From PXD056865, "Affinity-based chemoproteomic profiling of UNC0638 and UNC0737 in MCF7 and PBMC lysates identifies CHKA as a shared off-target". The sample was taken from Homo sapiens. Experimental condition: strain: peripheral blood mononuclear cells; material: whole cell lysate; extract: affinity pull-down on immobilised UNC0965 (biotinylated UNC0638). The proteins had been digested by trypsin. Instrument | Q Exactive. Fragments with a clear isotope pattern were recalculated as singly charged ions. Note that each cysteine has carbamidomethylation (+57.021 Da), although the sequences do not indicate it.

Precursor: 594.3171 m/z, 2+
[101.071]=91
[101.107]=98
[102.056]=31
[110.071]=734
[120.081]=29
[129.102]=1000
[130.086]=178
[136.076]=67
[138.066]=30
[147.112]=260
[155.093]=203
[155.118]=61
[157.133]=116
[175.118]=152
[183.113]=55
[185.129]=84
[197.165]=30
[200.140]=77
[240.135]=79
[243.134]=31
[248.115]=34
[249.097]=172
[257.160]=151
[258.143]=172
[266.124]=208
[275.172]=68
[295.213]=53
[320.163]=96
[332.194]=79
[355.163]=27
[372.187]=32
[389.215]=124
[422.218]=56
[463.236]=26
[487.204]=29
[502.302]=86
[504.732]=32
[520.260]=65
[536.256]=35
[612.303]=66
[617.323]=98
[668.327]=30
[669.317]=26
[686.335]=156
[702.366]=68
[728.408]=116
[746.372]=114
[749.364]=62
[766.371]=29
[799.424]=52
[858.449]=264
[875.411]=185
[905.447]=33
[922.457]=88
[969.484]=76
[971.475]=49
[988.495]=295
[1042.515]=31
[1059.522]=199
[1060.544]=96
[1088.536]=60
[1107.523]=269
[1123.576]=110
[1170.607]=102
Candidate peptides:
#1 KALEEDLNQK, confident, 99%
Chemical formula: C50H86N14O19
Share of listed intensity explained: 49%
Bond coverage: 9 of 9
Measured neutral mass: 1186.620 Da
Order taken from the database: none
Ions assigned: 147.112 (y1), 275.172 (y2), 389.215 (y3), 502.302 (y4), 617.323 (y5), 746.372 (y6), 875.411 (y7), 988.495 (y8), 1059.522 (y9), 200.140 (b2), 686.335 (b6), 799.424 (b7), 129.102 (y1-18), 130.086 (y1-17), 257.160 (y2-18), 258.143 (y2-17), 372.187 (y3-17), 971.475 (y8-17), 1042.515 (y9-17), 183.113 (b2-17), 295.213 (b3-18), 668.327 (b6-18), 669.317 (b6-17), 101.107 (a1), 487.204 (internal LEED), 101.071 (imm. Q), 102.056 (imm. E)